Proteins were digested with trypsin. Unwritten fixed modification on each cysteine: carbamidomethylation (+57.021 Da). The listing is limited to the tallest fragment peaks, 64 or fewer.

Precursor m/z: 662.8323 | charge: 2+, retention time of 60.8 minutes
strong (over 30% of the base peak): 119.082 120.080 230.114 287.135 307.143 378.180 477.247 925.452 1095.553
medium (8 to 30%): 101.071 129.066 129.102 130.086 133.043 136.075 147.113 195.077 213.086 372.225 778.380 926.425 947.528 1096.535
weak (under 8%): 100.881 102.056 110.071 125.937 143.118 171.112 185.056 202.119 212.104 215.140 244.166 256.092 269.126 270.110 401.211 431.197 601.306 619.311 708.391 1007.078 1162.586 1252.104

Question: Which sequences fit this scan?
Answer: TQGLFDSVVACK (99%)

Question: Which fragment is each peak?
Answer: {"101.071": "imm. Q", "120.080": "imm. F", "129.102": "y1-H2O", "130.086": "y1-NH3", "133.043": "imm. C(cam)", "143.118": "int GL-CO", "147.113": "y1", "171.112": "int GL", "202.119": "a2", "212.104": "b2-H2O", "213.086": "b2-NH3", "230.114": "b2", "269.126": "b3-H2O", "270.110": "b3-NH3", "287.135": "b3", "307.143": "y2", "378.180": "y3", "477.247": "y4", "778.380": "y7", "925.452": "y8", "1095.553": "y10"}

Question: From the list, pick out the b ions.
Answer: b2 and b3.

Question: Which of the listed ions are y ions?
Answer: y1, y2, y3, y4, y7, y8 and y10.

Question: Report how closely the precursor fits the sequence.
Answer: The m/z should be 662.8319 in theory, so the error is +0.6 ppm.

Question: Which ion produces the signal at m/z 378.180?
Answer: m/z 378.180 is identified as y3, representing the last 3 residues (ACK), charge 1+.